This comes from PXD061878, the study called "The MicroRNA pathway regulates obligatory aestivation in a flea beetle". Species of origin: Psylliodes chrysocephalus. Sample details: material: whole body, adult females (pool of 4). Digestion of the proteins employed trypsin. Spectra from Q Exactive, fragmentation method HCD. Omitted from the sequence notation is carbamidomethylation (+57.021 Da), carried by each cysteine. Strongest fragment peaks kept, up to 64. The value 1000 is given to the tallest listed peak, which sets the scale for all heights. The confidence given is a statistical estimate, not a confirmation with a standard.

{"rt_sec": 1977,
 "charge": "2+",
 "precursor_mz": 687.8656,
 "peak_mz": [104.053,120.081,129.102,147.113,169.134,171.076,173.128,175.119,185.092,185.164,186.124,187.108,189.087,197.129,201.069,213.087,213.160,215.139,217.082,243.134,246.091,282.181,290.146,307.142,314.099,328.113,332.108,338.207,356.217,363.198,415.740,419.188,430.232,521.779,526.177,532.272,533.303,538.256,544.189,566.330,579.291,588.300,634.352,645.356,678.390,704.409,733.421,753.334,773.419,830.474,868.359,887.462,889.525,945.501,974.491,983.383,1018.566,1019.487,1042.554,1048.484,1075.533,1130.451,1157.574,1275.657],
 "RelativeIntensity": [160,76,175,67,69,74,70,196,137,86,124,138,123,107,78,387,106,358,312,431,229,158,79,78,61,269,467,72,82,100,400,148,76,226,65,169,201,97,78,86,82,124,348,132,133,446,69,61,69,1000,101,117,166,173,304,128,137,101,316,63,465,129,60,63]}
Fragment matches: 175.119 (y1), 290.146 (y2), 419.188 (y3), 532.272 (y4), 645.356 (y5), 773.419 (y6), 887.462 (y7), 974.491 (y8), 1075.533 (y9), 1275.657 (y11), 187.108 (b2), 282.181 (b3-H2O)
Best candidate: VSITSNQIIEDR
Estimated probability: 0.99
Modified residues: none; Formula: C57H99N17O22; Explained intensity: 18%; Backbone bonds with an ion: 11 of 11; Source protein: Large ribosomal subunit protein uL30 (PSYICH_LOCUS6623, A0A9P0GEJ5); Protein positions: 176-187; Neutral mass: 1373.717 Da; Stretches of unproven order: none
Probable co-eluting peptide: TDDPDPVTGLTSR [z=2] - 217.082 (b2), 332.108 (b3), 363.198 (y3), 533.303 (y5), 544.189 (b5), 634.352 (y6), 733.421 (y7), 830.474 (y8), 945.501 (y9), 1042.554 (y10), 1157.574 (y11)